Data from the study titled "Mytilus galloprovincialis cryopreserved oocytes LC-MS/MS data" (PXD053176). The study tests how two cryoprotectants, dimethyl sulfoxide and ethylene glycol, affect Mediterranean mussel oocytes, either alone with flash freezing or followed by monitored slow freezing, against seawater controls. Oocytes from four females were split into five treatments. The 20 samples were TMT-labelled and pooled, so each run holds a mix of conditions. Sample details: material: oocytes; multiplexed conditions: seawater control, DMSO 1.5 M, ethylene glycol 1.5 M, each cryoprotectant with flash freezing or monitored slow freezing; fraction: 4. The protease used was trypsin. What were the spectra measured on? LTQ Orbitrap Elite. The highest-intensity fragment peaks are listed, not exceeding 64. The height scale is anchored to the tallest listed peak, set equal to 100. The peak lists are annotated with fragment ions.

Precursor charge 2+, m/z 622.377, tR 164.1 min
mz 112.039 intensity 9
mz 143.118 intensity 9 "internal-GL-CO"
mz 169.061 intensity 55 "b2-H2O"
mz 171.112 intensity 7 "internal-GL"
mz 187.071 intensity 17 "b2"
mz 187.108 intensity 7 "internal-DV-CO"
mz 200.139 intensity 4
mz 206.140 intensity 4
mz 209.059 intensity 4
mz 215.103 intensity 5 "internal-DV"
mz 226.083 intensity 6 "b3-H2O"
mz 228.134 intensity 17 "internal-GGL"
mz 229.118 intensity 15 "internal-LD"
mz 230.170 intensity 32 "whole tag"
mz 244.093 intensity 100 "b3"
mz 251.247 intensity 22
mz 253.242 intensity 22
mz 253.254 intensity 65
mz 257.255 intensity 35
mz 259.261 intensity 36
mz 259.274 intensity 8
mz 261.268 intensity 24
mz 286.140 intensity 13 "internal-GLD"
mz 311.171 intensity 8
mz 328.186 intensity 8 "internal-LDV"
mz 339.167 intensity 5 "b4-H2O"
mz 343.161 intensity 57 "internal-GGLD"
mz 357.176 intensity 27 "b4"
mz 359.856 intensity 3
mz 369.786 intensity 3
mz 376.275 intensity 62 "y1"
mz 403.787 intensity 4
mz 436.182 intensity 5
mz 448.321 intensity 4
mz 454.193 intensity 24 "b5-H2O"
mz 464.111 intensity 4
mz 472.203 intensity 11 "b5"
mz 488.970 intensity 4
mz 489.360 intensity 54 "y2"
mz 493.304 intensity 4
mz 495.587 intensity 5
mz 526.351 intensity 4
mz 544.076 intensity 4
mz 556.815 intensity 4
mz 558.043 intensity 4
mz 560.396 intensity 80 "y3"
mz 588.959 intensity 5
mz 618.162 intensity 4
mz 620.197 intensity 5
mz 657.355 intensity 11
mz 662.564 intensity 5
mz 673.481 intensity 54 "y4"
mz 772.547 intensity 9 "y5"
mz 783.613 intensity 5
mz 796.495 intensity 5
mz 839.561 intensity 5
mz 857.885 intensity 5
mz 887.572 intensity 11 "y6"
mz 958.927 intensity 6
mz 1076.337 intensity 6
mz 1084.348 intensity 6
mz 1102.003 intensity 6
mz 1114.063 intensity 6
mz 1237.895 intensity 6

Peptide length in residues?
10 residues in total.

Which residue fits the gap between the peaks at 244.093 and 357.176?
Delta = 113.083; match: leucine or isoleucine (L/I) (residue mass 113.084).

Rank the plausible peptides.
[+42.0106]-SGGLDVLALK[+229.1629]
ID confidence: confident
Alternatives: none found

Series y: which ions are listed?
y1, y2, y3, y4, y5 and y6.